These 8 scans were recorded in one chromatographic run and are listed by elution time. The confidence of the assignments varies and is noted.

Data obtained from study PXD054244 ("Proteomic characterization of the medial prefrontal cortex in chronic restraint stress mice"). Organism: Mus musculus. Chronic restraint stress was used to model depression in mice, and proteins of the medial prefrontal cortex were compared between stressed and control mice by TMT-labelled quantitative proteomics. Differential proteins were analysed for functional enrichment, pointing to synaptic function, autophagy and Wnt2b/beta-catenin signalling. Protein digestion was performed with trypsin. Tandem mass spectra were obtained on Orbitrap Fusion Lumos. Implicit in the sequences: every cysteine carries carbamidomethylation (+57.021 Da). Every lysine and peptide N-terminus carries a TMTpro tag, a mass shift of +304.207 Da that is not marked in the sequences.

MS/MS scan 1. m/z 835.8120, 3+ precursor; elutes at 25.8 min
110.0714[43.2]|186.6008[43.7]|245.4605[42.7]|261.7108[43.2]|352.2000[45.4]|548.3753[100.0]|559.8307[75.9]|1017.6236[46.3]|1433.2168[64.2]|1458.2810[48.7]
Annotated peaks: y2 = 548.3753, b4 2+ = 559.8307, immonium H = 110.0714
Potential peptides: {"KEHDPVGQMVNNPK": 0.60}

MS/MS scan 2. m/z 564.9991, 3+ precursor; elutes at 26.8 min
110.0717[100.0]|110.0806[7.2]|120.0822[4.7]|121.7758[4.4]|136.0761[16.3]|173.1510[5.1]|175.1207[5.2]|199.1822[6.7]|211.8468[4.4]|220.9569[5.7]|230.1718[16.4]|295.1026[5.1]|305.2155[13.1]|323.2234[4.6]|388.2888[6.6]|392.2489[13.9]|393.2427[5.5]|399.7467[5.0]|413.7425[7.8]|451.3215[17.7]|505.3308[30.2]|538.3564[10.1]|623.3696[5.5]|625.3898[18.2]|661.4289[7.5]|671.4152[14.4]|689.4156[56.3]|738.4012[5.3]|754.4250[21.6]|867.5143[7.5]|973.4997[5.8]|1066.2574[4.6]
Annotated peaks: y1 = 451.3215, y2 = 538.3564, y3 = 625.3898, y4 = 754.4250, y5 = 867.5143, b1 = 392.2489, b2 = 505.3308, b4 = 689.4156, b5 2+ = 413.7425, b4-H2O = 671.4152, immonium H = 110.0717, tag ion = 305.2155
Potential peptides: {"SLPSHLESSK": 0.99}
Calculated mass: 1691.9703 Da
Source protein: Serine/threonine-protein kinase LMTK2 (Lmtk2, Q3TYD6)
Position in protein: 1215-1224

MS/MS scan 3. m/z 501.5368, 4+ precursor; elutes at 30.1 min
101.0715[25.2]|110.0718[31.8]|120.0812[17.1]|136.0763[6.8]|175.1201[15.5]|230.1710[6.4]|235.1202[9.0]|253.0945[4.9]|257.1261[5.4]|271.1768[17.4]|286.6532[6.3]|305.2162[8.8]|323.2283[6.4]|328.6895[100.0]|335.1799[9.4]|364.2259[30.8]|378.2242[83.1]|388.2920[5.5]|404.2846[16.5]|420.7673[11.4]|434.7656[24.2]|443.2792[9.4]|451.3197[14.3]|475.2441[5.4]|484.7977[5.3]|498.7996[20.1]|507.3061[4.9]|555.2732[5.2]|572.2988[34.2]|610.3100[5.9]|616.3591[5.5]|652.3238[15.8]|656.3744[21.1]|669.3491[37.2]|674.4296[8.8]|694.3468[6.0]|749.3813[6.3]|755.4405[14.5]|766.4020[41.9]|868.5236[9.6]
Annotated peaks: y1 = 175.1201, y3 = 475.2441, y4 = 572.2988, y4 2+ = 286.6532, y5 = 669.3491, y5 2+ = 335.1799, y6 = 766.4020, b1 = 404.2846, b2 2+ = 271.1768, b3 = 656.3744, b3 2+ = 328.6895, b4 = 755.4405, b4 2+ = 378.2242, b5 = 868.5236, b5 2+ = 434.7656, b6 2+ = 498.7996, y4-NH3 = 555.2732, y5-NH3 = 652.3238, y6-NH3 = 749.3813, internal PH = 235.1202, internal HD = 253.0945, internal QQ = 257.1261, immonium Q = 101.0715, immonium H = 110.0718, immonium Y = 136.0763, tag ion = 305.2162
Potential peptides: {"VHDVIQQLPPPHYR": 0.99}
Calculated mass: 2002.1073 Da
Source protein: Rho GTPase-activating protein 33 (Arhgap33, Q80YF9)
Position in protein: 449-462

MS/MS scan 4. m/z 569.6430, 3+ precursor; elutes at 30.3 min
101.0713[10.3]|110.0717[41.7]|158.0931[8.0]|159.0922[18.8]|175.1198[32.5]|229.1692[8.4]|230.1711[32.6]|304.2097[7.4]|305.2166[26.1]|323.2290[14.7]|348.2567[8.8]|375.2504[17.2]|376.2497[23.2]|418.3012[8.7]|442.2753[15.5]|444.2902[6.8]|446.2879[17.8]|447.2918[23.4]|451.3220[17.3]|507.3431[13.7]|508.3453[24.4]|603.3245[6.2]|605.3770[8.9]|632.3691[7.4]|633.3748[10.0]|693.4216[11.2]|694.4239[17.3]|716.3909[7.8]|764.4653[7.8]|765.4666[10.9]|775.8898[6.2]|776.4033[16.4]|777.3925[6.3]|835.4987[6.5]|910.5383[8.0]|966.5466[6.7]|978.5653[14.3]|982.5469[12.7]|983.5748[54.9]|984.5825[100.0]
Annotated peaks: y1 = 175.1198, y5 = 716.3909, y1-NH3 = 158.0931, immonium Q = 101.0713, immonium W = 159.0922, tag ion = 305.2166
Potential peptides: {"RLCQENQWLR": 0.60}

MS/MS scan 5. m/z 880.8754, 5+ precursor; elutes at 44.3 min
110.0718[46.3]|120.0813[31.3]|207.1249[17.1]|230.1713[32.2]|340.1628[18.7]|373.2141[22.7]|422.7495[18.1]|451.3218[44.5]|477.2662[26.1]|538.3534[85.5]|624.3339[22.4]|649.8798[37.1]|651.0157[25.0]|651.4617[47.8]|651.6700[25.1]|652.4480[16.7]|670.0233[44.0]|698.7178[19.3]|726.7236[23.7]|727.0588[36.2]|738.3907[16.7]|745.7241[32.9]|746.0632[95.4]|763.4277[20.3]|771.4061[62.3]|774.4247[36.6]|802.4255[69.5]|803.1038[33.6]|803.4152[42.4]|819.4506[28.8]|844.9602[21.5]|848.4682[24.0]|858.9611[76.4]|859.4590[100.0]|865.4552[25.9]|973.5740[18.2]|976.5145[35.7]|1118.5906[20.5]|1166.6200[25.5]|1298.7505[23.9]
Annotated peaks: y1 = 451.3218, y2 = 538.3534, y6 = 973.5740, y9 = 1298.7505, y9 2+ = 649.8798, y13 2+ = 819.4506, b2 = 477.2662, b3 = 624.3339, b4 = 771.4061, b10 2+ = 738.3907, b11 2+ = 802.4255, b12 2+ = 858.9611, b14 3+ = 651.0157, b15 3+ = 670.0233, b17 3+ = 726.7236, b18 3+ = 745.7241, internal PGGQ = 340.1628, immonium H = 110.0718, immonium F = 120.0813, b17 3+ isotope = 727.0588, b12 2+ isotope = 859.4590
Potential peptides: {"GDFFPPERPQQLPHGLGGIGMGLGPGGQPIDANHLSK": 0.90}
Calculated mass: 4399.3145 Da
Source protein: Heterogeneous nuclear ribonucleoprotein M (Hnrnpm, Q9D0E1)
Position in protein: 285-321

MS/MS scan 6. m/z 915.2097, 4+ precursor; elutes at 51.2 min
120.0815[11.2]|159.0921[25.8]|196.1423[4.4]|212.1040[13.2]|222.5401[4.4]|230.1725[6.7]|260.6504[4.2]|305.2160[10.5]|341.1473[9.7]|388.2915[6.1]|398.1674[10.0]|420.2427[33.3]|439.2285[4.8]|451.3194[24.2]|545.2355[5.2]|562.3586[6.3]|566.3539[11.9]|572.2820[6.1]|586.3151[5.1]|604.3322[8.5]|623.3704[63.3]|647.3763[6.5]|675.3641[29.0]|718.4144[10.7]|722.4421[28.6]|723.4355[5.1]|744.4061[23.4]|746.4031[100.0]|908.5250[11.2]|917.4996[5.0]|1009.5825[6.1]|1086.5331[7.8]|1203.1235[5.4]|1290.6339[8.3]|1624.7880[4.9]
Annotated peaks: y1 = 451.3194, y2 = 566.3539, y3 = 623.3704, y4 = 722.4421, y5 = 908.5250, y6 = 1009.5825, b1 = 420.2427, b3 = 604.3322, b4 = 675.3641, b5 = 746.4031, b8 = 1086.5331, b10 = 1290.6339, b3-H2O = 586.3151, internal PN = 212.1040, internal PNE = 341.1473, internal PNEG = 398.1674, internal PNEGF = 545.2355, immonium F = 120.0815, immonium W = 159.0921, tag ion = 305.2160
Potential peptides: {"DPSAAPNEGFCSAGVQTEAGVADLTWVGDK": 0.90}
Calculated mass: 3656.7914 Da
Source protein: Methylosome protein WDR77 (Wdr77, Q99J09)
Position in protein: 63-92

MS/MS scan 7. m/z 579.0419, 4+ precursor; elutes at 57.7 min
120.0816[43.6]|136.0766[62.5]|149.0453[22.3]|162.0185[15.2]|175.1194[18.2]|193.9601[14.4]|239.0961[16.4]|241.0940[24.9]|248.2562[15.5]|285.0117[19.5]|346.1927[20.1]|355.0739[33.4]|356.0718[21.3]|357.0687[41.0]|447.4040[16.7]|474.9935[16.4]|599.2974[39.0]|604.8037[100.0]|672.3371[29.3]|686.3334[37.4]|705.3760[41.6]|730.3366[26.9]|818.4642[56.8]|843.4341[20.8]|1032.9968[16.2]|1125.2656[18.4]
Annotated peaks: y1 = 175.1194, y4 = 599.2974, y5 = 730.3366, y6 = 843.4341, b3 2+ = 346.1927, b8 2+ = 604.8037, b9 2+ = 686.3334, immonium F = 120.0816, immonium Y = 136.0766
Potential peptides: {"RDDMESLGYVLMYFNR": 0.90}
Calculated mass: 2312.1254 Da
Source protein: Casein kinase I isoform alpha (Csnk1a1, Q8BK63)
Position in protein: 201-216

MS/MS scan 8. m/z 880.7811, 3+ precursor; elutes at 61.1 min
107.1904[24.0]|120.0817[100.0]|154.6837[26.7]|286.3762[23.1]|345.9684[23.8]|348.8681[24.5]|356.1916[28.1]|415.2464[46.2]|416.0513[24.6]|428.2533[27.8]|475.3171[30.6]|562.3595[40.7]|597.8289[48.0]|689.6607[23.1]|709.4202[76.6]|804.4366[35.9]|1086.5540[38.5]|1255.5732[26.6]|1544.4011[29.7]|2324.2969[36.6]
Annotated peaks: y10 = 1255.5732, b2 = 475.3171, b3 = 562.3595, b4 = 709.4202, b7 = 1086.5540, y3-NH3 = 356.1916, immonium F = 120.0817
Potential peptides: {"AVSFFDDVTVYLFDQESPTR": 0.90}
Calculated mass: 2639.3080 Da
Source protein: Serine/threonine-protein kinase LMTK1 (Aatk, Q80YE4)
Position in protein: 1222-1241